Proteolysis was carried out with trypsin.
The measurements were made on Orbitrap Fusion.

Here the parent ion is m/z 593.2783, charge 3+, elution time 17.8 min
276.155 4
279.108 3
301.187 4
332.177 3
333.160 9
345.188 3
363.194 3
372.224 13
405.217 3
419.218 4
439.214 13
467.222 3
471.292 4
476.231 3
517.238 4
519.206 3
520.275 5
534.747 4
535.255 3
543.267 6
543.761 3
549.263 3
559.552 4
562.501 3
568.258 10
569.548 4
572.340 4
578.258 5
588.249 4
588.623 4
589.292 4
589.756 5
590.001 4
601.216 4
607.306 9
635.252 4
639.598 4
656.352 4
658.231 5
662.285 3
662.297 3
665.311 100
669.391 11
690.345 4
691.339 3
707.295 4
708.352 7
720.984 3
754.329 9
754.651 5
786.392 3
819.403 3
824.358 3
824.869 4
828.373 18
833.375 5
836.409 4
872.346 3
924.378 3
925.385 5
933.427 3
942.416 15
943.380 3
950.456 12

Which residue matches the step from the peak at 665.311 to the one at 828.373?
It works out to 163.062, which fits tyrosine (Y) (residue mass 163.063).

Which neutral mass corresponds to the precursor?
It comes to 1776.813 Da, via (m/z − 1.00728) × 3.

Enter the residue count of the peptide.
It contains 14 residues.

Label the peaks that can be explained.
276.16 y(2); 439.21 y(3); 568.26 y(4); 665.31 y(5); 333.16 y(5)^2; 828.37 y(6); 942.42 y(7); 520.28 b(4); 607.31 b(5); 708.35 b(6); 836.41 b(7); 950.46 b(8); 925.39 y(7)-NH3; 824.36 y(13)-NH3^2; 589.29 b(5)-H2O; 690.35 b(6)-H2O; 933.43 b(8)-NH3; 467.22 b(8)-NH3^2; 519.21 internal-PEYE

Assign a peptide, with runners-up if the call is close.
- IKDYSTQNYPEYEK [99%]